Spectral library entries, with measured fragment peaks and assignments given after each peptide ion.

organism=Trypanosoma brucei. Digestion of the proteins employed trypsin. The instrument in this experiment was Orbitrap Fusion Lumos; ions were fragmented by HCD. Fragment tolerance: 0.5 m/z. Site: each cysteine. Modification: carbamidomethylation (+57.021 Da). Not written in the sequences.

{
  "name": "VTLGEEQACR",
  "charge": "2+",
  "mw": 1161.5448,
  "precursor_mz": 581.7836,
  "mz": [110.1,122.2,128.2,129.2,131.2,136.1,138.2,143.2,147.2,155.2,158.1,159.1,171.2,173.1,175.1,183.2,187.2,197.2,201.2,215.2,225.2,240.2,241.2,251.2,252.1,253.1,258.2,272.2,293.2,296.3,300.2,316.2,318.2,323.2,330.1,335.2,338.2,369.2,389.2,401.3,406.3,407.2,410.2,463.2,481.5,482.4,517.3,534.4,535.3,563.4,564.3,645.3,663.4,664.3,792.4,793.4,831.4,832.4,849.5,850.4,962.5,963.5,1063.6,1064.6],
  "ab": [44,289,126,48,29,97,32,33,32,37,29,28,65,279,119,176,300,29,205,76,28,31,33,84,51,32,35,42,38,78,56,34,54,36,34,84,60,30,46,33,134,32,28,34,39,29,47,210,51,34,61,39,289,77,159,62,52,64,1000,396,527,257,154,77],
  "annotation": ["","","","","","","","","","","y1-17","","","a2","y1","b2-18","","","b2","","","","","","","","","","","b3-18","","","y2-17","","","y2","","","y3-17","","y3","y3 isotope","","","","","y4-17","y4","y4 isotope","","","y5-18","y5","y5 isotope","y6","y6 isotope","y7-18","y7-17","y7","y7 isotope","y8","y8 isotope","y9","y9 isotope"]
}
Conf.: very high